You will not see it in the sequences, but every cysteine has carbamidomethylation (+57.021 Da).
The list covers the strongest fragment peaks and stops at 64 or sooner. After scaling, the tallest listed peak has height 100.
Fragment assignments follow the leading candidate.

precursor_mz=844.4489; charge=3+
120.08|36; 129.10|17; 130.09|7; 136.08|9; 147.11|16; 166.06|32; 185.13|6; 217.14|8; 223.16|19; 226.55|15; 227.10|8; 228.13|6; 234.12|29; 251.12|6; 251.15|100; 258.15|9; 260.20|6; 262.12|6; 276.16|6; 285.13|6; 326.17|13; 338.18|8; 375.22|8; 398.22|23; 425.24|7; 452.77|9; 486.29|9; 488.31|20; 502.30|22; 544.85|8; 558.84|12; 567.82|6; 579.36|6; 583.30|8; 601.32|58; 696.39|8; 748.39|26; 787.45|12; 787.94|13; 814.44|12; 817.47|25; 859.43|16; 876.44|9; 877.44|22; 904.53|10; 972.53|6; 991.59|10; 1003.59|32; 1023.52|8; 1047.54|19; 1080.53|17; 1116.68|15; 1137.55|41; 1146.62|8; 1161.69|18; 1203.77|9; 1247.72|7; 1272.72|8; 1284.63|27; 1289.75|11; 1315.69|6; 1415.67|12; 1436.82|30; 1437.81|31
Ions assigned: y1 at 147.11 | y2 at 276.16 | y3 at 375.22 | y5 at 601.32 | y6 at 748.39 | y7 at 876.44 | y8 at 1023.52 | y9 at 1080.53 | y10 at 1137.55 | y11 at 1284.63 | y12 at 1415.67 | b2 at 251.15 | b3 at 338.18 | b5 at 579.36 | b8 at 904.53 | b8(2+) at 452.77 | b9 at 1003.59 | b9(2+) at 502.30 | b10 at 1116.68 | b10(2+) at 558.84 | b11 at 1247.72 | y1-H2O at 129.10 | y1-NH3 at 130.09 | y2-H2O at 258.15 | y5-H2O at 583.30 | y7-NH3 at 859.43 | a2 at 223.16 | internal-PE at 227.10 | internal-FGG at 262.12 | internal-PDL at 326.17 | internal-PDLV at 425.24 | Imm-F at 120.08
Sequences that fit:
#1 IHSLKPDLVIMFGGFQFPEVEK, 0.99
PTMs: none; Elemental formula: C120H183N27O31S; Theoretical neutral mass: 2530.3294 Da; Mass error: -1.8 ppm; Explained intensity: 57%; Taxon: Fervidobacterium pennivorans; Order taken from the database: I1-H2, L4-K5, P6-L8, P18-E19

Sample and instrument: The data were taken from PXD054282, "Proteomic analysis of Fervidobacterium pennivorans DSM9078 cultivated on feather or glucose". Origin (species): Fervidobacterium pennivorans DSM 9078. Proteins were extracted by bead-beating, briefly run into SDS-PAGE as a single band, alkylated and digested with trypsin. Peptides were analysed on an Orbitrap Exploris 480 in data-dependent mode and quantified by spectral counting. Experimental condition: strain: DSM 9078; genome: CP003260. The protein sample was treated with trypsin for digestion. Spectra from Orbitrap Exploris 480.